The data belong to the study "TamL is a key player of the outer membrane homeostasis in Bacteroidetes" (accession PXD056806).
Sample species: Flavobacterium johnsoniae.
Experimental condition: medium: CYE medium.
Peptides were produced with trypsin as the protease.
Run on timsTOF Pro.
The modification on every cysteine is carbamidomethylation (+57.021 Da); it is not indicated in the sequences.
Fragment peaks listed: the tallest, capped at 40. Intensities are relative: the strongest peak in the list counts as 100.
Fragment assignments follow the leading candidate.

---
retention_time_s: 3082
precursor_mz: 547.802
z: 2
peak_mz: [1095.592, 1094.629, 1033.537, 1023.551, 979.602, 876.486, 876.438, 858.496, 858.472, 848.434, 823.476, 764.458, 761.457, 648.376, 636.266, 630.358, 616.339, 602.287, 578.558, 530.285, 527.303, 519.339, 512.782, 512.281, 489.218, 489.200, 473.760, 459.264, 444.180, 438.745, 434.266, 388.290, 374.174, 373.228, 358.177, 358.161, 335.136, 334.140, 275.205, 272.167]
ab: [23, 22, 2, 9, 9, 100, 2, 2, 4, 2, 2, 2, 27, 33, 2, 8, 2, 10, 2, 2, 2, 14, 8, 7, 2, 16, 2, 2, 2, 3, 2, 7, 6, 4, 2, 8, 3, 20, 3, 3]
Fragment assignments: 275.205 -> y2 +KK; 388.290 -> y3 +I; 519.339 -> y4 +M; 648.376 -> y5 +E; 761.457 -> y6 +I; 876.486 -> y7 +D; 438.745 -> y7²⁺; 1023.551 -> y8 +F; 512.281 -> y8²⁺; 334.140 -> b3 +AFD; 630.358 -> y5-H2O; 858.472 -> y7-H2O; 358.161 -> internal DIE; 373.228 -> internal MIK; 374.174 -> internal IEM; 489.200 -> internal DIEM; 512.782 -> y8²⁺ iso1
Matches:
1. AFDIEMIKK [confident]
Molecular formula: C50H83N11O14S | Calculated mass: 1093.5842 Da | Intensity explained: 73% | Measured neutral mass: 1093.589 Da | Stretches of unproven order: none